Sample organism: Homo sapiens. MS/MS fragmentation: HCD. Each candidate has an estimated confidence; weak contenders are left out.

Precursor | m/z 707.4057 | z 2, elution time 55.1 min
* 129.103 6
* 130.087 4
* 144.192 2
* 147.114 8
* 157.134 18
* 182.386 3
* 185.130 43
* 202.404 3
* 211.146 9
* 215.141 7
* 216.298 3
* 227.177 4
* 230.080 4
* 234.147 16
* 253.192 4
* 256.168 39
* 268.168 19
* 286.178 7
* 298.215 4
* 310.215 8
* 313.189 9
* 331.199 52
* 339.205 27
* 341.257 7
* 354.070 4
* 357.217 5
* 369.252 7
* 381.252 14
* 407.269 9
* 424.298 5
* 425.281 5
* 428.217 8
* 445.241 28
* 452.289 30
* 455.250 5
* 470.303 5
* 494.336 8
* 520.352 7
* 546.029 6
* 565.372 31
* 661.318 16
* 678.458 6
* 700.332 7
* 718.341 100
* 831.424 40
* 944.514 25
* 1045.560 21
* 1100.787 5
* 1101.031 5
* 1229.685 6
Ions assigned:
mz,ion
147.11,y1+ +K
234.15,y2+ +S
331.20,y3+ +P
445.24,y4+ +N
661.32,y6+ +SE
718.34,y7+ +G
831.42,y8+ +L
944.51,y9+ +L
1045.56,y10+ +T
1229.69,y12+ +AL
185.13,b2+ +LA
256.17,b3+ +A
369.25,b4+ +L
470.30,b5+ +T
129.10,y1-H2O+
130.09,y1-NH3+
313.19,y3-H2O+
428.22,y4-NH3+
700.33,y7-H2O+
452.29,b5-H2O+
565.37,b6-H2O+
678.46,b7-H2O+
157.13,a2+
341.26,a4+
215.14,int LT
227.18,int LL
268.17,int ALT-H2O
286.18,int ALT
357.22,int AALT
Best candidate: LAALTLLGSENPSK
Match confidence: 99%
Alternatives: nothing close
Calculated monoisotopic mass: 1412.7875 Da; Bond coverage: 11 of 13; Species: Homo sapiens; Stretches of unproven order: L1-A2, S9-E10